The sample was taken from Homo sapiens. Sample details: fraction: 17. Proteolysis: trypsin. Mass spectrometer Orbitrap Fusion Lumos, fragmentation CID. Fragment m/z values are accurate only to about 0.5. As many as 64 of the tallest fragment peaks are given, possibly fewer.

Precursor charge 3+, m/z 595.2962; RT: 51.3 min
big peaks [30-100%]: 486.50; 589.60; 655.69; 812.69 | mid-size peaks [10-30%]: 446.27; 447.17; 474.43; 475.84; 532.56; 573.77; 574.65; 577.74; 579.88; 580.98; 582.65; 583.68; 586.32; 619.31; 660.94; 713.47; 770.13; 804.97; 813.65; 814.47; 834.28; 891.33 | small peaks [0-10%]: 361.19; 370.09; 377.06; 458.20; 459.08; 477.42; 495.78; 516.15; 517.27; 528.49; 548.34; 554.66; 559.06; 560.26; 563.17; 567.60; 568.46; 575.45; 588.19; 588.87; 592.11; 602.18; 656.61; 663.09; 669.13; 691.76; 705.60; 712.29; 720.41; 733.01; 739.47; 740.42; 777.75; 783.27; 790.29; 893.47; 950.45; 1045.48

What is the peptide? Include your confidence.
(tmt)-EMETNGPGHQLWR
Estimated confidence: very strong
Alternative assignments: none

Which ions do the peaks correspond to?
361.19 is y2 | 446.27 is b6^2 | 447.17 is y7^2 | 474.43 is y3 | 475.84 is y8^2 | 589.60 is precursor-H2O^3 | 602.18 is y4 | 619.31 is b3 | 655.69 is b10^2 | 712.29 is b11^2 | 713.47 is y12^2 | 720.41 is b4 | 739.47 is y5 | 834.28 is b5 | 891.33 is b6 | 893.47 is y7 | 950.45 is y8 | 1045.48 is b8

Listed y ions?
y2, y3, y4, y5, y7, y8 and y12.

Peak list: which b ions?
b3, b4, b5, b6, b8, b10 and b11.

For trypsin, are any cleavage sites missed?
Count: 0.